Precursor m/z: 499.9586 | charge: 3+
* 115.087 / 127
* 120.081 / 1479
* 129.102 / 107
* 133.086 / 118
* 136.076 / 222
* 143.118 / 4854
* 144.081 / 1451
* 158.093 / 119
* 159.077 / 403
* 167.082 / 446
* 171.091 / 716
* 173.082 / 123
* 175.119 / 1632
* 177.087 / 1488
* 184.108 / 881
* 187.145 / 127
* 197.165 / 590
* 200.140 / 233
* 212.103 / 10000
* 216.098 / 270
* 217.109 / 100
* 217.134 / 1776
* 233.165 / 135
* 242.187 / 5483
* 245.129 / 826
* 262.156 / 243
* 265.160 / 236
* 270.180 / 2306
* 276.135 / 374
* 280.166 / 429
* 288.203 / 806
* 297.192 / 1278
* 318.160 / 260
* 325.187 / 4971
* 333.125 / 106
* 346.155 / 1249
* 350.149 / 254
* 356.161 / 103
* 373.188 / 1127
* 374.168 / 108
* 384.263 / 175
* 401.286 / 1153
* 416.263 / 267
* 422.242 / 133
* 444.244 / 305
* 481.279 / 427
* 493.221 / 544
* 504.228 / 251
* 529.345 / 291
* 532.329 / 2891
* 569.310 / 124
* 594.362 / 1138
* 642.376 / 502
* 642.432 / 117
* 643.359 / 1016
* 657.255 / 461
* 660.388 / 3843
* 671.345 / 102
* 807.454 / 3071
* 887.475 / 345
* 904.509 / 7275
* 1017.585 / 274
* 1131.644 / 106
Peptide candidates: {"[+57.0215]-LVPNIPFQMLLR": 0.70}
Precursor neutral mass: 1496.854 Da
Assigned peaks:
175.12  y1
288.20  y2
401.29  y3
532.33  y4
660.39  y5
807.45  y6
904.51  y7
1017.59  y8
1131.64  y9
270.18  b2
481.28  b4
594.36  b5
158.09  y1-NH3
384.26  y3-NH3
643.36  y5-NH3
887.48  y7-NH3
444.24  y7-NH3^2
143.12  a1
242.19  a2
184.11  internal PN-CO
212.10  internal PN
217.13  internal PF-CO
245.13  internal PF
276.14  internal FQ
325.19  internal PNI
373.19  internal PFQ
422.24  internal PNIP
504.23  internal PFQM
569.31  internal PNIPF
120.08  imm. F

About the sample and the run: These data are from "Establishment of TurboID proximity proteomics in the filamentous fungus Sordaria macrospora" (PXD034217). The specimen is from Sordaria macrospora. The sample: material: mycelium; medium: Sordaria Westergaard's medium with 50 nM biotin and 40 mg/L arginine; time: 4 days growth; treatment: biotin boost 10 µM, 30 min; extract: biotin affinity purification (Strep-Tactin). Peptides were produced with trypsin as the protease. Tandem mass spectra were obtained on Q Exactive HF. Note that fragments of known charge are reported as if singly charged.